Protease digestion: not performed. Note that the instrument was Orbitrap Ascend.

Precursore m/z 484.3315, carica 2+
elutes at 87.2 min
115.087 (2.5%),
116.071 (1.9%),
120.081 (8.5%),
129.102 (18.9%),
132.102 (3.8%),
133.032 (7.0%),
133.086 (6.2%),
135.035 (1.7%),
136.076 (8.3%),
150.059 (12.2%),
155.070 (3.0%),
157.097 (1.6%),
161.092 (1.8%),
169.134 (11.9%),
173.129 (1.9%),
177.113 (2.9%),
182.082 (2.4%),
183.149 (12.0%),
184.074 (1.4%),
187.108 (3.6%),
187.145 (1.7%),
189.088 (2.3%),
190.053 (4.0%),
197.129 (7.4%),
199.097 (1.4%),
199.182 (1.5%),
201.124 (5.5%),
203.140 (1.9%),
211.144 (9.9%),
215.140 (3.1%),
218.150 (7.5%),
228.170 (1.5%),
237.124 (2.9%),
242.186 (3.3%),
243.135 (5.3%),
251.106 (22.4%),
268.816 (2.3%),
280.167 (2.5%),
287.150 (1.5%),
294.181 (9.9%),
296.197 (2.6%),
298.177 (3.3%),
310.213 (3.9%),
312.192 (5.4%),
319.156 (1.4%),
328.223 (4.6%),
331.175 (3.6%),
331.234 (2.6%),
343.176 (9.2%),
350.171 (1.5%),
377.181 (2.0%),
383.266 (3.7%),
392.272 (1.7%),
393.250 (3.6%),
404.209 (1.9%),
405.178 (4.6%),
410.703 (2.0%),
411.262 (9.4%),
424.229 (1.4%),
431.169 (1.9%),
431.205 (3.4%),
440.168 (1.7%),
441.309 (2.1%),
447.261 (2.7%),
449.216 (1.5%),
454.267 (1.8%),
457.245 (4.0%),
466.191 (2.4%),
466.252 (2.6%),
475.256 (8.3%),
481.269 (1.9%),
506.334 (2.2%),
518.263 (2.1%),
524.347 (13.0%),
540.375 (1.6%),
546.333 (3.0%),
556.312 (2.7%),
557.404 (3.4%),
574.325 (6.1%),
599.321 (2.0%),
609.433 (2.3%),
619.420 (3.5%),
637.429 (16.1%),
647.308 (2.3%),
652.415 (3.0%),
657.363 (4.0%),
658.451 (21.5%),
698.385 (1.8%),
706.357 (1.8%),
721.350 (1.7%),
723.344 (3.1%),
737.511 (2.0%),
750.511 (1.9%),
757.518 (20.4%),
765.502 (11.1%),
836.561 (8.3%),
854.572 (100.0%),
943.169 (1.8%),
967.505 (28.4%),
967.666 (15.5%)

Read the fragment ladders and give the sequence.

Precursor neutral mass is 966.648 Da (m/z 484.3315, charge state 2+).

y ions in order from the C-terminus, measured from water plus a proton (19.018):
y2 218.150: +199.132 = tentatively A + K, order unknown
y3 331.234: +113.084 = L/I
y5 557.404: +226.170 = a mass that would fit L/I + L/I
y6 658.451: +101.047 = T
y7 757.518: +99.067 = V
y8 854.572: +97.054 = P
Step from the last y ion to MH+: 113.08 = L/I

b ions: N-terminus first, starting mass one proton (1.007):
b2 211.144: +210.137 = tentatively L/I + P, order unknown
b3 310.213: +99.069 = V
b4 411.262: +101.049 = T
b5 524.347: +113.085 = L/I
b6 637.429: +113.082 = L/I
b7 750.511: +113.082 = L/I
Difference between MH+ less water and the last b ion: 199.13 = tentatively A + K, order unknown

What the steps support is LPVTLLL<199.132>; they leave the rest open. L stands for leucine or isoleucine, which have the same mass.

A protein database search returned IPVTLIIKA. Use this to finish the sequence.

199.132 = KA (calculated 199.132)
The whole peptide comes to 966.648 Da, against 966.648 measured.

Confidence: 99%
Peaks accounted for:
y8 854.57
y6 658.45
y7 757.52
b6 637.43
b5 524.35
a2 183.15
int PV-CO 169.13
b2 211.14
b4 411.26
y8-H2O 836.56
y2 218.15
int PV 197.13
y2-NH3 201.12
int TLI 328.22
b3 310.21
a4 383.27
b4-H2O 393.25
b6-H2O 619.42
y5 557.40
int PVT 298.18
int IK 242.19
int TL 215.14
y3 331.23
int PVT-H2O 280.17
a6 609.43
b5-H2O 506.33
int TLII 441.31
b7 750.51
int TL-CO 187.15
y5-NH3 540.38